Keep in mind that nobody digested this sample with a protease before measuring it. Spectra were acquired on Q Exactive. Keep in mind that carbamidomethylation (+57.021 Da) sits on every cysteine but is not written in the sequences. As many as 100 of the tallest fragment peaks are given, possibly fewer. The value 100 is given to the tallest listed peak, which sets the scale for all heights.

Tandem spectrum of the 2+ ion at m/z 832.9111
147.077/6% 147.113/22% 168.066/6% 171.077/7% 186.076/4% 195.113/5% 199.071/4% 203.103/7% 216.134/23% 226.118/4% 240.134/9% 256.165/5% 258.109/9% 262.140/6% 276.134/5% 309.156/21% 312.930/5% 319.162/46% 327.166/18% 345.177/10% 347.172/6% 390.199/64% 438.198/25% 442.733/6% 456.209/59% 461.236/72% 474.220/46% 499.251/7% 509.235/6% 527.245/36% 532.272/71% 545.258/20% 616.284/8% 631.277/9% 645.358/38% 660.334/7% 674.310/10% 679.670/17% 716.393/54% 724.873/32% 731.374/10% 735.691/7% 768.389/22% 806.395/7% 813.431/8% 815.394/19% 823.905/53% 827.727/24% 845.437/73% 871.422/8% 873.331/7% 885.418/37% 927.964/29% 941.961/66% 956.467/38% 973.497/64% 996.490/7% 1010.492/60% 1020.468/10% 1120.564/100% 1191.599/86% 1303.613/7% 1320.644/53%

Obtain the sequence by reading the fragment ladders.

In neutral form, the 2+ precursor at m/z 832.9111 has a mass of 1663.808 Da.

For the y series, read from the C-terminus and start from water plus a proton (19.018):
y1 147.113: +128.095 = K
y2 262.140: +115.027 = D
y3 319.162: +57.022 = G
y4 390.199: +71.037 = A
y5 461.236: +71.037 = A
y6 532.272: +71.036 = A
y7 645.358: +113.086 = L/I
y8 716.393: +71.035 = A
y9 845.437: +129.044 = E
y10 973.497: +128.060 = Q
y11 1120.564: +147.067 = F
y12 1191.599: +71.035 = A
y13 1320.644: +129.045 = E
MH+ - last y ion: 344.17 = residues left unassigned

b series, N-terminal residue first, counted from a proton (1.007):
b(n) 345.177: +344.170 = residues left unassigned
b(n) 474.220: +129.043 = E
b(n) 545.258: +71.038 = A
b(n) 1020.468: +475.210 = residues left unassigned

That gives [gap 344.170]EAFQEALAAAGDK; these steps do not settle the rest. L stands for leucine or isoleucine, which have the same mass.

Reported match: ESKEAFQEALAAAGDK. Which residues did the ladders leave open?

344.170 Da is ESK, whose residues add up to 344.170.
Whole peptide: calculated 1663.805 Da, measured 1663.808.

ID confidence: almost certain
Fragment matches:
  147.113 y1
  262.140 y2
  319.162 y3
  390.199 y4
  461.236 y5
  532.272 y6
  645.358 y7
  716.393 y8
  845.437 y9
  973.497 y10
  1120.564 y11
  1191.599 y12
  1320.644 y13
  724.873 y14^2
  768.389 y15^2
  345.177 b3
  474.220 b4
  545.258 b5
  1020.468 b9
  956.467 y10-NH3
  1303.613 y13-NH3
  199.071 b2-H2O
  327.166 b3-H2O
  456.209 b4-H2O
  527.245 b5-H2O
  674.310 b6-H2O
  823.905 parent-H2O^2
  216.134 int. SK
  256.165 int. ALA
  258.109 int. QE
  276.134 int. FQ
  347.172 int. AFQ